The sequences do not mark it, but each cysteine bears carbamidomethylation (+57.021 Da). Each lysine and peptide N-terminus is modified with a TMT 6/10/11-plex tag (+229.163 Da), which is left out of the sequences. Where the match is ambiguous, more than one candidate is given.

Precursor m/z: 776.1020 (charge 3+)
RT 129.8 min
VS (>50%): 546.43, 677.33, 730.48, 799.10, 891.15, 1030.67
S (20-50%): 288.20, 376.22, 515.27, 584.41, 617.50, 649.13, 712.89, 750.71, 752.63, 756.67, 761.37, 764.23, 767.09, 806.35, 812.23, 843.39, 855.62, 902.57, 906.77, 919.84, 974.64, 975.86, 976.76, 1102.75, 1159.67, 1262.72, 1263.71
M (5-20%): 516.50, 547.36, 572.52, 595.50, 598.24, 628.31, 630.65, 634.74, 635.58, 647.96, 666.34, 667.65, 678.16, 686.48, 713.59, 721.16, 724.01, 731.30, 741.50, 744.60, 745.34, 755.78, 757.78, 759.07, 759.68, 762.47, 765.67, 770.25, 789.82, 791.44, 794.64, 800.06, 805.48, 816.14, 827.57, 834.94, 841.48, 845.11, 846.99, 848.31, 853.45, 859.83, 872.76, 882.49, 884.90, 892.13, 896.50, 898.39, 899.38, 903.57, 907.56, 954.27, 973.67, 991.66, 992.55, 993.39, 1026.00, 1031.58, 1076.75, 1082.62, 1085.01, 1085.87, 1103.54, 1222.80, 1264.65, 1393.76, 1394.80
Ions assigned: 376.22 y1+ | 546.43 y3+ | 617.50 y4+ | 730.48 y5+ | 902.57 y7+ | 973.67 y8+ | 1030.67 y9+ | 584.41 y10++ | 750.71 y13++ | 906.77 y16++ | 515.27 b3+ | 827.57 b6+ | 974.64 b7+ | 1159.67 b9+ | 649.13 b10++ | 712.89 b12++ | 741.50 b13++ | 799.10 b14++ | 855.62 b15++ | 891.15 b16++ | 677.33 b11++ or y12++ | 770.25 precursor-H2O+++ | 547.36 y3+ iso1 | 731.30 y5+ iso1 | 903.57 y7+ iso1 | 1031.58 y9+ iso1
Candidates, best first:
1) IGDLQAFQGHGAGN(+0.98)LAGLK [firm]
Modified residues: deamidation on N14 | Calculated mass: 2325.2847 Da | Error: -0.2 ppm | Intensity explained: 42% | Backbone bonds with an ion: 12 of 18 | Source protein: Amino acid transporter heavy chain SLC3A2 (SLC3A2, P08195) | Protein's organism: Homo sapiens | Observed mass: 2325.284 Da | Stretches of unproven order: I1-D3, L4-A6, Q8-G9, G17-L18

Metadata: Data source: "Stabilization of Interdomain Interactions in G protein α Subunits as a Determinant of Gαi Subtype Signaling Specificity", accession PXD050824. Origin (species): Homo sapiens. Protease: trypsin. Setup: Orbitrap Fusion, CID. Expect fragment mass errors of up to 0.5 m/z.